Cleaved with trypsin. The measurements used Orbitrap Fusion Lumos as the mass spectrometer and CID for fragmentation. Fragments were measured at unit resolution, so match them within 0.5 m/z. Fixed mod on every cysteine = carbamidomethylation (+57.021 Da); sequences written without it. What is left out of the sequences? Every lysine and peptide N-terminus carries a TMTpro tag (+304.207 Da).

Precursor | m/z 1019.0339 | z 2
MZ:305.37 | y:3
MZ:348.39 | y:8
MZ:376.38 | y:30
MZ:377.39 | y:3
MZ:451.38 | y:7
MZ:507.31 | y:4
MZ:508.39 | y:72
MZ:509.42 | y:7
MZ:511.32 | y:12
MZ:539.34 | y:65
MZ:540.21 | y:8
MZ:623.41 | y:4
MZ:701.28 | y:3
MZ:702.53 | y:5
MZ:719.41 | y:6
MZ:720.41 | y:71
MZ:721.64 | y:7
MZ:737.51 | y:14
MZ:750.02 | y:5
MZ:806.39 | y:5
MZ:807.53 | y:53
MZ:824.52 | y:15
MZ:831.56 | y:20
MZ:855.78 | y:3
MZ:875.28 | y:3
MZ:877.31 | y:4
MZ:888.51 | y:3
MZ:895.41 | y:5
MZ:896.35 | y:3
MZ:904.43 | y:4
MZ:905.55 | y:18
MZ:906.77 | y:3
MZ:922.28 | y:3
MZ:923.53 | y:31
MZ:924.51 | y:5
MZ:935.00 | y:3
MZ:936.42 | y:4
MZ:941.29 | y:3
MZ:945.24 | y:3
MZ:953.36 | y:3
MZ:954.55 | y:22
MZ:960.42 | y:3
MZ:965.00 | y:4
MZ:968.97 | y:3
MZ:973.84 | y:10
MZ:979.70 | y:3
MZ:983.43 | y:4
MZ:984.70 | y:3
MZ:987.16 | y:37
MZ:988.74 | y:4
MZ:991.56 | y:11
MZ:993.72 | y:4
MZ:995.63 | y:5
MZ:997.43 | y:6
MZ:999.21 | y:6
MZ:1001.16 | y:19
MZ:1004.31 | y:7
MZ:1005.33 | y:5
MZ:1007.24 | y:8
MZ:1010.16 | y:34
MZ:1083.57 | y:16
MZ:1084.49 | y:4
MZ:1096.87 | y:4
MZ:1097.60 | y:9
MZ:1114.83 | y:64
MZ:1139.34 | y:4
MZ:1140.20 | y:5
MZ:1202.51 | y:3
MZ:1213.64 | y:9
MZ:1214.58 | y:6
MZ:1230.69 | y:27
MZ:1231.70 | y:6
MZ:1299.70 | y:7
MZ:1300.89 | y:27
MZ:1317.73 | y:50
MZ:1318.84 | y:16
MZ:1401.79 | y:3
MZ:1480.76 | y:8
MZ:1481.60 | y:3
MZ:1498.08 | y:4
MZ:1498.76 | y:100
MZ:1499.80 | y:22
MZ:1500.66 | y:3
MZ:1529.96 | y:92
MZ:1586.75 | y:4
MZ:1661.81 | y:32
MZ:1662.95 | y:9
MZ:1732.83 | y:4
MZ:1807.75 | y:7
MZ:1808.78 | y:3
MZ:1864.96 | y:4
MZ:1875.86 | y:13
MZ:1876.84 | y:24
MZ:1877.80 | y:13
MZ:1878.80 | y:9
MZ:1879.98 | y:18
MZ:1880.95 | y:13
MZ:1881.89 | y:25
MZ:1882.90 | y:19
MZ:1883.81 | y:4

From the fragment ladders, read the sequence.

The precursor ion at m/z 1019.0339 carries charge 2+, so its neutral mass is 2036.053 Da.

In the y series, reading runs from the C-terminus and begins at water plus a proton (19.018):
y1 451.38: +432.36 = K(+304.21)
y2 508.39: +57.01 = G
y3 623.41: +115.02 = D
y4 720.41: +97.00 = P
y5 807.53: +87.12 = S
y6 954.55: +147.02 = F
y7 1114.83: +160.28 = C(+57.02)
y8 1213.64: +98.81 = V
y9 1300.89: +87.25 = S
y10 1401.79: +100.90 = T
y11 1498.76: +96.97 = P
y12 1661.81: +163.05 = Y
Between the last y ion and the whole peptide (MH+): 375.25 = A with the terminal +304.21

We read the b series from the N-terminus, starting from a proton (1.007):
b1 376.38: +375.37 = A with the terminal +304.21
b2 539.34: +162.96 = Y
b4 737.51: +198.17 = tentatively P + T, or V + V, order unknown
b5 824.52: +87.01 = S
b6 923.53: +99.01 = V
b7 1083.57: +160.04 = C(+57.02)
b8 1230.69: +147.12 = F
b9 1317.73: +87.04 = S
b11 1529.96: +212.23 = tentatively D + P, or L/I + V, order unknown
b12 1586.75: +56.79 = G
Spacing between the final b ion and MH+ minus water: 432.30 = K(+304.21)

The peptide that matches is AYPTSVCFSPDGK, with a calculated mass of 2036.053 Da.

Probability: 99%
Peak identities:
mz,ion
348.39,a1
376.38,b1
377.39,b1 isotope
451.38,y1
508.39,y2
509.42,y2 isotope
511.32,a2
539.34,b2
540.21,b2 isotope
623.41,y3
702.53,y4-H2O
719.41,b4-H2O
720.41,y4
737.51,b4
750.02,y11++
806.39,b5-H2O
807.53,y5
824.52,b5
831.56,y12++
905.55,b6-H2O
923.53,b6
924.51,b6 isotope
954.55,y6
1010.16,p-H2O++
1083.57,b7
1084.49,b7 isotope
1097.60,y7-NH3
1114.83,y7
1213.64,y8
1214.58,y8 isotope
1230.69,b8
1231.70,b8 isotope
1299.70,b9-H2O
1300.89,y9
1317.73,b9
1318.84,b9 isotope
1401.79,y10
1480.76,y11-H2O
1481.60,y11-H2O isotope
1498.76,y11
1499.80,y11 isotope
1529.96,b11
1586.75,b12
1661.81,y12
1662.95,y12 isotope